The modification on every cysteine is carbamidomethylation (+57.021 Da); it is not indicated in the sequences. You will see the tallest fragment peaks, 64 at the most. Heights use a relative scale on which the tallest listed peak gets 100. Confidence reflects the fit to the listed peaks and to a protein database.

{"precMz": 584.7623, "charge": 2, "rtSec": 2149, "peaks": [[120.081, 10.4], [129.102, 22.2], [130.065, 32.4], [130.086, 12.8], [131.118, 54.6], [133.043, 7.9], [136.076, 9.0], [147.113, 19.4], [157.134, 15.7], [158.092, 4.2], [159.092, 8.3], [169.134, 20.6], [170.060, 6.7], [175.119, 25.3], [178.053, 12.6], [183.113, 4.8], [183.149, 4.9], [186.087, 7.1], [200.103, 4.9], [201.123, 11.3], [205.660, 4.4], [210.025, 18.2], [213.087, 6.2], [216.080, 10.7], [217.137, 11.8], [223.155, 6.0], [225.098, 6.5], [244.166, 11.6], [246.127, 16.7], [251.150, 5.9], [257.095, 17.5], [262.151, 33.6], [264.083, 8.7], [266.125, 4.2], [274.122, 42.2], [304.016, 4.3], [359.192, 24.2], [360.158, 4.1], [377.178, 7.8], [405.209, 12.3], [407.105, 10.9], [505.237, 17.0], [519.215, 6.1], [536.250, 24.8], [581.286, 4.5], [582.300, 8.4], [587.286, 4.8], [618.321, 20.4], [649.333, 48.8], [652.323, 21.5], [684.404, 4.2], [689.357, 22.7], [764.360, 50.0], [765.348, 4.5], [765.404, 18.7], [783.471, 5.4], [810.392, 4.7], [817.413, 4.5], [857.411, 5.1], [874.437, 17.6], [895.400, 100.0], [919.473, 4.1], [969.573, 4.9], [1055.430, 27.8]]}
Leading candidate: LCMDLMTER (0.99)
PTMs: only the fixed ones; Monoisotopic mass: 1167.5086 Da; Matched intensity: 38%; Cleavages seen: 7 of 8; Protein match: Probable inactive 1-aminocyclopropane-1-carboxylate synthase-like protein 2 (ACCSL, Q4AC99); Measured neutral mass: 1167.510 Da; Residues the ladder does not order: T7-E8
What each peak is: 133.043 Imm-C(cam) | 158.092 y1-NH3 | 175.119 y1 | 246.127 a2 | 274.122 b2 | 360.158 MDL internal | 405.209 y3 | 407.105 CMD internal | 536.250 y4 | 649.333 y5 | 764.360 y6 | 895.400 y7 | 1055.430 y8
Likely also present: LMHQAALLGQALQDSR [z=3] - 262.151 y2 | 377.178 y3 | 505.237 y4 | 581.286 b5 | 618.321 y5 | 652.323 b6 | 689.357 y6 | 765.404 b7 | 817.413 y7 | 874.437 y8

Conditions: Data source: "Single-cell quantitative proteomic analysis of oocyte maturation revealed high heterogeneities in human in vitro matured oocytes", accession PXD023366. Source species: Homo sapiens. The sample: material: oocyte (single cell); time: metaphase II; treatment: in vitro maturation. The proteins were cleaved with trypsin. Acquisition details: instrument Q Exactive HF, fragmentation HCD.